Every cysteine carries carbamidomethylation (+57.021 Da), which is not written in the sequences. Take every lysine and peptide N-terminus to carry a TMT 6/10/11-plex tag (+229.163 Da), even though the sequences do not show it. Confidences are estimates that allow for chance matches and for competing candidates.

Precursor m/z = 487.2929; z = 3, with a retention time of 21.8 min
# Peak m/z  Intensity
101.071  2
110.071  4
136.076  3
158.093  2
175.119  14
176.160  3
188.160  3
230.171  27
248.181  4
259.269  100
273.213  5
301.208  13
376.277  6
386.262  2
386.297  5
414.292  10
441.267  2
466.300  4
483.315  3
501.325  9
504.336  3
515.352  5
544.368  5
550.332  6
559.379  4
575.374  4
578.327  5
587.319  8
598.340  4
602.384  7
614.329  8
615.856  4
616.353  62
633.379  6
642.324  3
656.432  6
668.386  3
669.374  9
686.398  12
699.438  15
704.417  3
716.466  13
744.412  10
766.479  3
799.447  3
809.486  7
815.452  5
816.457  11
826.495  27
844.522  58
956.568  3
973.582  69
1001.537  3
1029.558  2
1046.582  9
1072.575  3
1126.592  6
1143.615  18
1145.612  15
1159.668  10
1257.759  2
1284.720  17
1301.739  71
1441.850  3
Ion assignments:
  175.119 y1 +R
  716.466 y4 +PSK
  844.522 y5 +Q
  1046.582 y7 +SD
  1159.668 y8 +I
  301.208 b1 +A
  414.292 b2 +I
  501.325 b3 +S
  616.353 b4 +D
  744.412 b5 +Q
  158.093 y1-17
  515.352 y2-17
  602.384 y3-17
  699.438 y4-17
  1029.558 y7-17
  483.315 b3-18
  598.340 b4-18
  273.213 a1
  386.297 a2
  101.071 imm(Q)
  230.171 tag ion
Candidate: AISDQPSKR
Estimated probability: 99%
PTMs: only the fixed ones
Molecular formula: C57[13C]8H112N16[15N]2O19
Monoisotopic mass: 1458.8560 Da
Error: +0.6 ppm
Share of listed intensity explained: 37%
Bonds covered: 6 of 8
Species: Bacillus subtilis

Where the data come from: The origin of the sample is Bacillus subtilis PY79. Conditions of this sample: strain: PY79; material: mature spores; extract: high pH reversed-phase peptide fraction; fraction: 4. Cleaved with trypsin. Acquisition was done on Orbitrap Fusion.